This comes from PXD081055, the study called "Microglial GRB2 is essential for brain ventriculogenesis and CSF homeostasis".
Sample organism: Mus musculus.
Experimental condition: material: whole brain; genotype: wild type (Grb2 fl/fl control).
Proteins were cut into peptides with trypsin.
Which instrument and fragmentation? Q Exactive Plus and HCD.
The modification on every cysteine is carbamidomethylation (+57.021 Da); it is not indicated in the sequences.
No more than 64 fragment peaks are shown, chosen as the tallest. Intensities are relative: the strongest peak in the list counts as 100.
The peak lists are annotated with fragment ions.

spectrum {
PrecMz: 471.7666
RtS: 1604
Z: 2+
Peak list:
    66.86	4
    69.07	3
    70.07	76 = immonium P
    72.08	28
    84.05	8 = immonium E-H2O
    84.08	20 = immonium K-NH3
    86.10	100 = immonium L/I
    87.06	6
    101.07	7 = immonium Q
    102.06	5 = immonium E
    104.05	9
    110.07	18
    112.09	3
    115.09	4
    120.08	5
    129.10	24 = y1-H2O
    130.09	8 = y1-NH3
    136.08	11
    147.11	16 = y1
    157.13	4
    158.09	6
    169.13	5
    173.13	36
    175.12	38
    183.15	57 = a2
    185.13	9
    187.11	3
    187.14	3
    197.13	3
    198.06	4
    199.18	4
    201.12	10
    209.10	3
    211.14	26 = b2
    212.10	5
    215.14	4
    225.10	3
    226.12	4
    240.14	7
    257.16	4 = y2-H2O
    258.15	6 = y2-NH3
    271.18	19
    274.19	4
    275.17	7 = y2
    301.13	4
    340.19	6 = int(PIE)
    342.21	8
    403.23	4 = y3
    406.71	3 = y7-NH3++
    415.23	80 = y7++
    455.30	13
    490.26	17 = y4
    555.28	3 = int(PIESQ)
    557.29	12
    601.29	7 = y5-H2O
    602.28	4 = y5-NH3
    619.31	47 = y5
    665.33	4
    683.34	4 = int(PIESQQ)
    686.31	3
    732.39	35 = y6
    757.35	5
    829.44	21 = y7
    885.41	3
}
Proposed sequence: IPIESQQK
Conf.: 99%
PTMs: none | Precursor mass error: +0.5 ppm | Matched intensity: 65% | Protein: APC membrane recruitment protein 2 (Amer2, Q8CCJ4) | Protein positions: 497-504 | Observed mass: 941.519 Da | Residues the ladder does not order: none